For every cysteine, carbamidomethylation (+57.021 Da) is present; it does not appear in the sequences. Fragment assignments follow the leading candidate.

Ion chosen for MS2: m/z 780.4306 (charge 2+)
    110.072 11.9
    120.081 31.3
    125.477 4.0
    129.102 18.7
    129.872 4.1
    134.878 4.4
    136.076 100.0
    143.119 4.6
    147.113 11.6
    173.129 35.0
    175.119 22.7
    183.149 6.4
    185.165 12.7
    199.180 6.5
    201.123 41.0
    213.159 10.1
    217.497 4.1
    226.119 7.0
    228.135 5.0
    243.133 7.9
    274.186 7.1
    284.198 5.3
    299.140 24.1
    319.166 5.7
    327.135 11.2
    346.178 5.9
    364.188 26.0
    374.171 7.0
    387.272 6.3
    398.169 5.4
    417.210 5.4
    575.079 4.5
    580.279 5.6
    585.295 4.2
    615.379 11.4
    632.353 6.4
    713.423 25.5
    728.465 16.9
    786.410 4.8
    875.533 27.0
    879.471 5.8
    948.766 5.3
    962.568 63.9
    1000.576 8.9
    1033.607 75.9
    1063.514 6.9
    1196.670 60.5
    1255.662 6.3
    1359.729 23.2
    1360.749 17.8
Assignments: [(120.081, "Imm-F"), (136.076, "Imm-Y"), (173.129, "a2"), (175.119, "y1"), (185.165, "int(VL-CO)"), (201.123, "b2"), (213.159, "int(VL)"), (243.133, "int(LE)"), (274.186, "y2"), (299.140, "int(YY-CO)"), (327.135, "int(YY)"), (346.178, "b3-H2O"), (364.188, "b3"), (387.272, "y3"), (398.169, "int(YYA)"), (580.279, "b5-H2O"), (615.379, "y5"), (728.465, "y6"), (875.533, "y7"), (962.568, "y8"), (1033.607, "y9"), (1196.670, "y10"), (1359.729, "y11")]
Best candidate: SLYYASFLEVLVR
Estimated confidence: 99%
Other candidates: none
Modified residues: none
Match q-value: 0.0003
Protein: Eukaryotic translation initiation factor 3 subunit J (EIF3J, O75822)
Position in protein: 173-185
Protein's organism: Homo sapiens
Measured neutral mass: 1558.847 Da

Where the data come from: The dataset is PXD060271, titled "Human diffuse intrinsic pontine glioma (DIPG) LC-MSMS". Derived from Homo sapiens. The sample: material: cells; extract: anti-Flag immunoprecipitation. Protein digestion was performed with trypsin. Spectra from Q Exactive HF, fragmentation method HCD.